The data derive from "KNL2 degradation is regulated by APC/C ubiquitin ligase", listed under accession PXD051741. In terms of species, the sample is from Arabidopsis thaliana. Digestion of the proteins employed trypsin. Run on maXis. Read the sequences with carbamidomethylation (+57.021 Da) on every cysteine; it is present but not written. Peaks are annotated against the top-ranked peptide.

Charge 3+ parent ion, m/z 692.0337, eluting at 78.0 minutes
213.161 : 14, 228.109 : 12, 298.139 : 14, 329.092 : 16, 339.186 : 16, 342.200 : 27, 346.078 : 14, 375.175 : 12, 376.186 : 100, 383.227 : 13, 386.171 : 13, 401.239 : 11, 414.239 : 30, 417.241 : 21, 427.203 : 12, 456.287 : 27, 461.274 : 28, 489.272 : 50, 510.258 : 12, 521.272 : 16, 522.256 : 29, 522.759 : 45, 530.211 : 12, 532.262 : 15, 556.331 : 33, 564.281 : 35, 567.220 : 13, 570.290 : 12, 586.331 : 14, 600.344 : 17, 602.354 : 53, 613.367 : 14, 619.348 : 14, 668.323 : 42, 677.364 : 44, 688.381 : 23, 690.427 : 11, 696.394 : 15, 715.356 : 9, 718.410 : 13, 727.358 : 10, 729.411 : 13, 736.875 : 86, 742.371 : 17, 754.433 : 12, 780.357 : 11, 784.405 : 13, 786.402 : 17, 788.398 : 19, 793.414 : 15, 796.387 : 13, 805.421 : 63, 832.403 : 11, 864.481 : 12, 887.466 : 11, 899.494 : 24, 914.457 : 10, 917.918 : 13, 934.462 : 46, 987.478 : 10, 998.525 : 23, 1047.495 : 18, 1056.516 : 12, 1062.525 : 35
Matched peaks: [(417.241, "y(3)"), (564.281, "y(4)"), (677.364, "y(5)"), (339.186, "y(5)^2"), (805.421, "y(6)"), (934.462, "y(7)"), (1062.525, "y(8)"), (736.875, "y(12)^2"), (793.414, "y(13)^2"), (376.186, "b(3)"), (489.272, "b(4)"), (602.354, "b(5)"), (899.494, "b(8)"), (613.367, "y(5)-CH4SO"), (788.398, "y(6)-NH3"), (998.525, "y(8)-CH4SO"), (522.759, "y(8)-H2O^2"), (784.405, "y(13)-H2O^2"), (461.274, "a(4)"), (298.139, "int(PEA)"), (342.200, "int(DLL)"), (668.323, "int(PEAIQE)")]
Candidates:
#1 LFDLLPEAIQEQLM(ox)LER [high]
Precursor error: -1.1 ppm
Matched intensity: 57%
Organism: Arabidopsis thaliana
Precursor neutral mass: 2073.079 Da